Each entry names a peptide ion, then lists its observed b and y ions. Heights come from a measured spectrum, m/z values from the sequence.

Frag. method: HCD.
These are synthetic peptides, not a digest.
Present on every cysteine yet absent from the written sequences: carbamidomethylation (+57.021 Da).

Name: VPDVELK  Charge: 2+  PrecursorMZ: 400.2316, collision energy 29
147.11; 0.100 (y1)
197.13; 0.030 (b2)
260.20; 0.250 (y2)
312.16; 0.130 (b3)
350.70; 1.000 (y6 2+)
389.24; 0.060 (y3)
488.31; 0.170 (y4)
603.33; 0.360 (y5)
700.39; 0.510 (y6)

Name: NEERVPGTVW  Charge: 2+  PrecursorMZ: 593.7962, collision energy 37
205.10; 1.000 (y1)
244.09; 0.050 (b2)
304.17; 0.170 (y2)
442.22; 0.030 (b8 2+)
529.24; 0.380 (b4)
559.29; 0.080 (y5)
628.30; 0.210 (b5)
782.38; 0.150 (b7)
883.43; 0.650 (b8)
943.50; 0.130 (y8)
982.50; 0.270 (b9)

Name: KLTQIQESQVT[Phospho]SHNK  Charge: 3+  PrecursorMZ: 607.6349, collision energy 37
131.08; 0.081 (y2 2+)
147.11; 0.500 (y1)
242.19; 0.226 (b2)
261.16; 0.597 (y2)
343.23; 0.097 (b3)
356.72; 0.081 (b6 2+)
398.21; 0.548 (y3)
421.24; 0.113 (b7 2+)
471.29; 0.742 (b4)
485.25; 0.548 (y4)
584.38; 1.000 (b5)
712.44; 0.500 (b6)
841.48; 0.339 (b7)
928.51; 0.258 (b8)
980.42; 0.161 (y8)
1056.57; 0.274 (b9)

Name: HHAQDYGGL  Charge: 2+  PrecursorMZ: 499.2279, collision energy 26
132.10; 0.820 (y1)
189.12; 0.920 (y2)
237.61; 0.030 (b4 2+)
246.14; 0.420 (y3)
275.13; 0.320 (b2)
295.13; 0.190 (b5 2+)
346.16; 0.100 (b3)
376.66; 0.160 (b6 2+)
405.17; 1.000 (b7 2+)
409.21; 0.140 (y4)
433.68; 0.690 (b8 2+)
474.22; 0.210 (b4)
524.24; 0.050 (y5)
589.25; 0.690 (b5)
652.29; 0.020 (y6)
723.33; 0.010 (y7)
752.31; 0.800 (b6)
809.33; 0.820 (b7)
866.35; 0.900 (b8)

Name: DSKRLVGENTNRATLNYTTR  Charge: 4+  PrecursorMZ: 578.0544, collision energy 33
175.12; 0.350 (y1)
203.07; 0.075 (b2)
244.13; 0.100 (b4 2+)
270.64; 0.075 (y4 2+)
276.17; 0.200 (y2)
300.68; 0.050 (b5 2+)
327.66; 0.025 (y5 2+)
350.21; 0.100 (b6 2+)
377.21; 0.600 (y3)
443.24; 0.125 (b8 2+)
457.58; 0.075 (b12 3+)
481.26; 0.075 (b13 3+)
487.26; 0.125 (b4)
500.26; 0.100 (b9 2+)
514.94; 0.275 (b14 3+)
540.28; 0.700 (y4)
548.30; 0.050 (y9 2+)
552.63; 0.075 (b15 3+)
590.65; 0.175 (b16 3+)
600.35; 0.075 (b5)
605.32; 0.400 (y10 2+)
654.32; 0.600 (y5)
655.84; 0.575 (y11 2+)
660.35; 0.325 (y17 3+)
699.41; 0.075 (b6)
703.05; 0.600 (y18 3+)
712.87; 0.850 (y12 2+)
721.38; 0.075 (b13 2+)
732.06; 0.225 (y19 3+)
756.44; 0.075 (b7)
767.40; 0.100 (y6)
771.90; 0.325 (b14 2+)
777.39; 0.175 (y13 2+)
805.90; 1.000 (y14 2+)
828.44; 0.325 (b15 2+)
855.43; 0.050 (y15 2+)
868.45; 0.050 (y7)
885.48; 0.475 (b8)
939.49; 0.050 (y8)

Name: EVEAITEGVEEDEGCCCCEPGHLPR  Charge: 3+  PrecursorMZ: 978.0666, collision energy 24
175.12; 0.040 (y1)
229.12; 0.120 (b2)
272.17; 0.090 (y2)
358.16; 0.100 (b3)
385.26; 0.050 (y3)
429.20; 0.200 (b4)
542.28; 0.080 (b5)
676.39; 0.080 (y6)
751.79; 0.030 (y12 2+)
772.37; 0.030 (b7)
873.83; 0.050 (y14 2+)
938.35; 0.070 (y15 2+)
1002.87; 0.210 (y16 2+)
1052.40; 0.040 (y17 2+)
1080.91; 0.550 (y18 2+)
1145.44; 0.210 (y19 2+)
1195.96; 1.000 (y20 2+)
1252.50; 0.220 (y21 2+)
1288.02; 0.200 (y22 2+)
1352.54; 0.170 (y23 2+)

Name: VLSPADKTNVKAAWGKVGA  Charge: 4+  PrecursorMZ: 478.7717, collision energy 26
213.16; 0.170 (b2)
246.14; 0.010 (y3)
300.19; 0.030 (b3)
431.26; 0.030 (y5)
444.26; 0.020 (y9 2+)
505.95; 0.040 (y15 3+)
538.30; 0.420 (y16 3+)
567.31; 1.000 (y17 3+)
601.34; 0.020 (y12 2+)
605.00; 0.160 (y18 3+)
617.34; 0.030 (y6)
665.39; 0.020 (y13 2+)
688.38; 0.030 (y7)
722.90; 0.020 (y14 2+)
758.42; 0.030 (y15 2+)
759.41; 0.050 (y8)
806.94; 0.020 (y16 2+)

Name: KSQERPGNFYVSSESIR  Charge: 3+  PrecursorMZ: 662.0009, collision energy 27
175.12; 0.060 (y1)
216.13; 0.030 (b2)
315.17; 0.010 (b5 2+)
375.24; 0.060 (y3)
389.21; 0.010 (y7 2+)
449.23; 0.040 (b8 2+)
504.28; 0.040 (y4)
522.76; 0.120 (b9 2+)
591.31; 0.110 (y5)
604.30; 0.230 (b10 2+)
629.34; 0.030 (b5)
653.83; 0.170 (b11 2+)
678.34; 0.510 (y6)
697.35; 0.050 (b12 2+)
756.38; 0.060 (y13 2+)
777.41; 0.280 (y7)
805.38; 0.030 (b14 2+)
820.90; 0.090 (y14 2+)
848.90; 0.020 (b15 2+)
884.93; 0.280 (y15 2+)
897.45; 0.020 (b8)
928.45; 1.000 (y16 2+)
940.47; 0.100 (y8)
1044.52; 0.020 (b9)
1087.54; 0.020 (y9)
1207.59; 0.010 (b10)

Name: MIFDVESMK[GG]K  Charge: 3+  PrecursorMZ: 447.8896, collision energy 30
147.11; 0.100 (y1)
245.13; 0.500 (b2)
304.17; 0.040 (y4 2+)
389.25; 0.410 (y2)
392.20; 0.090 (b3)
418.22; 0.050 (y6 2+)
507.23; 0.360 (b4)
520.29; 0.230 (y3)
549.27; 0.030 (y8 2+)
606.30; 0.080 (b5)
607.32; 1.000 (y4)
736.37; 0.590 (y5)
835.43; 0.380 (y6)
950.46; 0.380 (y7)
1097.53; 0.090 (y8)

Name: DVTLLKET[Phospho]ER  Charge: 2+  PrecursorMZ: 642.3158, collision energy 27
175.12; 0.290 (y1)
215.10; 0.520 (b2)
304.16; 0.770 (y2)
316.15; 0.910 (b3)
428.20; 0.140 (y6 2+)
429.23; 0.570 (b4)
484.74; 0.240 (y7 2+)
485.18; 0.070 (y3)
535.27; 1.000 (y8 2+)
542.32; 0.290 (b5)
614.22; 0.210 (y4)
742.31; 0.790 (y5)
799.46; 0.170 (b7)
855.40; 0.860 (y6)
968.48; 0.310 (y7)
1069.53; 0.400 (y8)

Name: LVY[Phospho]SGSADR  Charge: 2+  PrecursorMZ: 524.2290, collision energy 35
175.12; 0.220 (y1)
213.16; 0.180 (b2)
290.15; 0.030 (y2)
361.18; 0.040 (y3)
448.22; 0.060 (y4)
456.19; 0.080 (b3)
467.69; 0.140 (y8 2+)
505.24; 0.180 (y5)
592.27; 0.480 (y6)
835.30; 1.000 (y7)
934.37; 0.170 (y8)

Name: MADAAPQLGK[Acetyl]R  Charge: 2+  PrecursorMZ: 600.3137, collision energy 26
175.12; 0.020 (y1)
203.08; 0.060 (b2)
318.11; 0.130 (b3)
370.72; 0.170 (y6 2+)
389.15; 0.140 (b4)
402.25; 0.060 (y3)
406.24; 0.030 (y7 2+)
460.19; 0.150 (b5)
515.33; 0.030 (y4)
643.39; 0.020 (y5)
740.44; 1.000 (y6)
811.48; 0.150 (y7)
882.52; 0.090 (y8)
997.54; 0.130 (y9)
1068.58; 0.040 (y10)

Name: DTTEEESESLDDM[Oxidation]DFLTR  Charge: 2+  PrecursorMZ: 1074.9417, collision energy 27
175.12; 0.140 (y1)
217.08; 0.080 (b2)
276.17; 0.290 (y2)
318.13; 0.050 (b3)
389.25; 0.260 (y3)
447.17; 0.160 (b4)
536.32; 0.220 (y4)
576.21; 0.250 (b5)
651.35; 0.150 (y5)
705.26; 0.280 (b6)
722.82; 0.010 (y12 2+)
792.29; 0.150 (b7)
798.38; 0.160 (y6)
851.86; 0.010 (y14 2+)
913.41; 0.270 (y7)
921.33; 0.100 (b8)
1008.36; 0.090 (b9)
1028.44; 0.840 (y8)
1121.45; 0.020 (b10)
1141.52; 0.420 (y9)
1228.55; 1.000 (y10)
1357.59; 0.350 (y11)
1444.63; 0.770 (y12)
1573.67; 0.300 (y13)
1702.71; 0.170 (y14)
1831.75; 0.030 (y15)